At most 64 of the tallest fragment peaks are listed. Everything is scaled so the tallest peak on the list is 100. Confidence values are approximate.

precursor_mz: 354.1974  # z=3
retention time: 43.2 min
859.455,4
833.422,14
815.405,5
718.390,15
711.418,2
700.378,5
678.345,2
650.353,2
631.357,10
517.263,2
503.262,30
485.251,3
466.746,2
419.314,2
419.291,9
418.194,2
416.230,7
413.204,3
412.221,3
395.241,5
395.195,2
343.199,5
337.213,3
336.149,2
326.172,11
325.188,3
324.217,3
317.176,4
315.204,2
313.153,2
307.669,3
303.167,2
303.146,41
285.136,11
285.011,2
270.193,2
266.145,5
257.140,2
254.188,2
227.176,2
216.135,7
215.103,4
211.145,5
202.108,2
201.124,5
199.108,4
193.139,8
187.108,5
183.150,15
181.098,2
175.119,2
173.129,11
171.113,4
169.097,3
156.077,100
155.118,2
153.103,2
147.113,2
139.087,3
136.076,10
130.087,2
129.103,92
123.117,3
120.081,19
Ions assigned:
m/z 120.08: imm(F)
m/z 156.08: y1
m/z 173.13: int. SL-CO
m/z 187.11: int. VD-CO
m/z 201.12: int. SL
m/z 211.15: b2-NH3
m/z 215.10: int. VD
m/z 216.14: int. SK
m/z 285.14: y2-H2O
m/z 303.15: y2
m/z 303.17: int. SKS
m/z 307.67: y5-NH3++
m/z 315.20: a3
m/z 325.19: b3-H2O
m/z 326.17: b3-NH3
m/z 343.20: b3
m/z 412.22: b4-H2O
m/z 413.20: b4-NH3
m/z 416.23: y3
m/z 418.19: int. DSKS
m/z 466.75: y8++
m/z 485.25: y4-H2O
m/z 503.26: y4
m/z 631.36: y5
m/z 700.38: y6-H2O
m/z 718.39: y6
m/z 815.41: y7-H2O
m/z 833.42: y7
Best candidate: KVDSKSLFH
Confidence in the match: 99%
Monoisotopic mass: 1059.5713 Da; Explained intensity: 61%; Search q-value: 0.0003; Order not shown by the fragments: none

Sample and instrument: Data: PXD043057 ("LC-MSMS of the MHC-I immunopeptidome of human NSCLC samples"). This sample is of Homo sapiens origin. Sample conditions: material: lung tumor tissue; clinical group: non-small cell lung carcinoma; extract: MHC class I immunoprecipitation (W6/32), eluted peptides. These peptides were analyzed without prior protease digestion. Note that the instrument was orbitrap.